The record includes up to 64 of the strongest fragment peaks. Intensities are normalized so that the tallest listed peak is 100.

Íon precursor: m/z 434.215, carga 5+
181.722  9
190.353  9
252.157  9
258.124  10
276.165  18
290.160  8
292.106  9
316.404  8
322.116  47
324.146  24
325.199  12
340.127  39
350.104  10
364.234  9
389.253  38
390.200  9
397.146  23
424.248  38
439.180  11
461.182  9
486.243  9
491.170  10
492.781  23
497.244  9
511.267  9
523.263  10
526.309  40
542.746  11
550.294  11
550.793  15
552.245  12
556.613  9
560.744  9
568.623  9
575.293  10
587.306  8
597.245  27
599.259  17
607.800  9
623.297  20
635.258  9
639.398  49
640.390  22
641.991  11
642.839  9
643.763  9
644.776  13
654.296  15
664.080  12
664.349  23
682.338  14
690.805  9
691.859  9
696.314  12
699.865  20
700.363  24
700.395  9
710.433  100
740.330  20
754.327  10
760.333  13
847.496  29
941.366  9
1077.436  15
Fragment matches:
y2 276.165
y3 389.253
y4 526.309
y5 639.398
y6 710.433
y7 847.496
y7(2+) 424.248
y8(2+) 492.781
y9(2+) 550.294
y10(2+) 607.800
y11(2+) 664.349
y12(2+) 699.865
y16(3+) 641.991
int SDH-18 322.116
int SDH 340.127
int LHL 364.234
y9(2+) isotope 550.793
y12(2+) isotope 700.363
Match: SGVSDHWALDDHHALHLTR, high, 99%
Elemental formula: C94H139N31O29
Monoisotopic mass: 2166.0355 Da
Matched intensity: 50%
Cleavages seen: 12 of 18
Protein: Methylcrotonoyl-CoA carboxylase beta chain, mitochondrial (MCCC2, Q9HCC0)
Protein positions: 270-288
Organism: Homo sapiens
Order not fixed by the main ion series: S1-V3, S4-W7, T18-R19

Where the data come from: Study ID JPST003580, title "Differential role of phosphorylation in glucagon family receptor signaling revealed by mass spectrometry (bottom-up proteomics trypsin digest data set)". This sample is of Homo sapiens origin. Sample details: strain: FreeStyle 293-F; material: cells; treatment: vehicle (DMSO); time: 10 min. The proteins underwent trypsin digestion.